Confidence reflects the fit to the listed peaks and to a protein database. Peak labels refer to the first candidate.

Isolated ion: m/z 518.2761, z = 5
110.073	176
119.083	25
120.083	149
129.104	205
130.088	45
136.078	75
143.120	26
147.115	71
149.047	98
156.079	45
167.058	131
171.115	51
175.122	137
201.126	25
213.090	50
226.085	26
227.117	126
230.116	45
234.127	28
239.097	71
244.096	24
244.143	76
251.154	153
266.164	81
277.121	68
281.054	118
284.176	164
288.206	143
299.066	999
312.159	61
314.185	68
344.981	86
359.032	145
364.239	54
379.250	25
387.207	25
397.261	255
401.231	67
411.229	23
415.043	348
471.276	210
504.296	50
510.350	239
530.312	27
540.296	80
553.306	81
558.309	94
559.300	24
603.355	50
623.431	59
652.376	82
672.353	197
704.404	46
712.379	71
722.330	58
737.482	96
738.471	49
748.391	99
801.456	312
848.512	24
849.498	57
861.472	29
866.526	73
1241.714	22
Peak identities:
ion	m/z
y1 +K	147.12
y2 +H	284.18
y3 +L	397.26
y4 +I	510.35
y5 +L	623.43
y6 +N	737.48
y7 +E	866.53
y10 +FEV	1241.71
b2 +SR	244.14
b4 +LN	471.28
b5 +S	558.31
b6 +N	672.35
b7(2+) +T	387.21
y1-H2O	129.10
y1-NH3	130.09
y2-H2O	266.16
y3-H2O	379.25
y7-H2O	848.51
y7-NH3	849.50
b2-NH3	227.12
b5-H2O	540.30
a5	530.31
internal ILH	364.24
immonium H	110.07
immonium F	120.08
Hits:
  SRLNSNTQGEMKFEVENLILHK 0.90
Chemical formula: C111H183N33O36S | Theoretical neutral mass: 2586.3224 Da | Precursor error: +8.4 ppm | Share of listed intensity explained: 39% | Protein's organism: Homo sapiens | Order not shown by the fragments: S1-R2, L3-N4, Q8-K12, F13-V15

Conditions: In terms of species, the sample is from Homo sapiens. Proteins were cut into peptides with trypsin. Peptide fragmentation: HCD.